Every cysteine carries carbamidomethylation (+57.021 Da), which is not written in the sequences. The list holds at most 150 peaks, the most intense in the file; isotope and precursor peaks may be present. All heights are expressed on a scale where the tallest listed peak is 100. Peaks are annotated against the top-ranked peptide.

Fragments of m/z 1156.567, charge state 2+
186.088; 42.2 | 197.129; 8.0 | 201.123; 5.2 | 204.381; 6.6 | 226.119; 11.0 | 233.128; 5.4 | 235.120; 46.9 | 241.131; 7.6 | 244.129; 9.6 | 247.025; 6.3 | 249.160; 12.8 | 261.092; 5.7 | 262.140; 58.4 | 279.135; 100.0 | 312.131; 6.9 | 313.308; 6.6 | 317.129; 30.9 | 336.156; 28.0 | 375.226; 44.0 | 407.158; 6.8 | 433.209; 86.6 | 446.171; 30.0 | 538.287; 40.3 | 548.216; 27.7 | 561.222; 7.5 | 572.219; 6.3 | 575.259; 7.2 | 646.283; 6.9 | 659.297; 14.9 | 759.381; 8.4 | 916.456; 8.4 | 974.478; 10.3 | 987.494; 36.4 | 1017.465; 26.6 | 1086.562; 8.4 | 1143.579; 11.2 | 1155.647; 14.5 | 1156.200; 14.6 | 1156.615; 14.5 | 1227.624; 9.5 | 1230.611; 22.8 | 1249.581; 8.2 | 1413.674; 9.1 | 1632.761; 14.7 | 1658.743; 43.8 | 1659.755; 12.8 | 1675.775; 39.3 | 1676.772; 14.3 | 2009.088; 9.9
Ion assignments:
* 262.140 = y2 +DK
* 375.226 = y3 +I
* 538.287 = y4 +Y
* 186.088 = b2 +(+43.01)-AA
* 317.129 = b3 +M
* 446.171 = b4 +E
* 1227.624 = b12
* 1413.674 = b14 +AD
* 1675.775 = b16 +FD
* 244.129 = y2-H2O
* 572.219 = b6-H2O
* 1658.743 = b16-NH3
* 261.092 = int ME
* 1659.755 = b16-NH3 isotope
* 1676.772 = b16 isotope
Ranked matches:
1. (+43.01)-AAMESGVATRPIADFDVYIDK, probability 75%
Observed mass: 2311.119 Da

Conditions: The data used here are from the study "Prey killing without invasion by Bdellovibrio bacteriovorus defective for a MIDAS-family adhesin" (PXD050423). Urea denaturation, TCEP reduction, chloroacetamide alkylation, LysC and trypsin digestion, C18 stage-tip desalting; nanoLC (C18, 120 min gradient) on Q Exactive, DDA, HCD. Conditions of this sample: organism: Escherichia coli prey with Bdellovibrio bacteriovorus predator; strain: B. bacteriovorus HD100 Δbd0875 on E. coli S17-1; material: empty bdelloplasts enriched by Percoll gradient; genotype: predator deletion of bd0875 (MIDAS adhesin). The proteins were cleaved with trypsin. The mass spectrometer used was Q Exactive, with HCD as the fragmentation method.